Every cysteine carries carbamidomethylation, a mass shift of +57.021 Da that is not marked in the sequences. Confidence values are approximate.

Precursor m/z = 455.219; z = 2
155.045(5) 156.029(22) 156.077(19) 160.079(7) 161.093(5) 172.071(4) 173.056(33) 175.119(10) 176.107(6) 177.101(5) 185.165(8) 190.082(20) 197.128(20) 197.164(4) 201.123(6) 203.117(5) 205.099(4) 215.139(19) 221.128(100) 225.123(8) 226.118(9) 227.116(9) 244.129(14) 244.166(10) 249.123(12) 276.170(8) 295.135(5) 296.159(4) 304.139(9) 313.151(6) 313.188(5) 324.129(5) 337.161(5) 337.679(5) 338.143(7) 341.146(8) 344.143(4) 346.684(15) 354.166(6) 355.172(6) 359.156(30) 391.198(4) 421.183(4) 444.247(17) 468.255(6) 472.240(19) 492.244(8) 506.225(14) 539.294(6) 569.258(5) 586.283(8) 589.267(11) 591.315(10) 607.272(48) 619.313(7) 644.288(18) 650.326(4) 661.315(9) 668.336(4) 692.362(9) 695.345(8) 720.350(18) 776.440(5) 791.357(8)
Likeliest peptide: TFKDDING (fairly high)
PTMs: none; Calculated monoisotopic mass: 908.4240 Da; Share of listed intensity explained: 55%
Annotated peaks:
  172.071 y2-H2O
  173.056 y2-NH3
  190.082 y2
  221.128 a2
  244.129 internal KD
  249.123 b2
  276.170 internal FK
  295.135 b5-H2O^2
  304.139 b5^2
  344.143 internal DDI
  359.156 internal KDD
  391.198 internal FKD
  472.240 internal KDDI
  492.244 b4
  506.225 internal FKDD
  589.267 b5-H2O
  607.272 b5
  644.288 y6-NH3
  661.315 y6
  692.362 a6
  720.350 b6
  791.357 y7-NH3

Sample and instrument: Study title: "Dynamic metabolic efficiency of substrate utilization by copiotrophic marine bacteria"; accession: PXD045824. Organisms in this study: Alteromonas macleodii and Ruegeria pomeroyi DSS-3. Conditions of this sample: strain: DSS-3; material: cells; medium: acetate. enzyme=trypsin. MS/MS acquired on Orbitrap Fusion.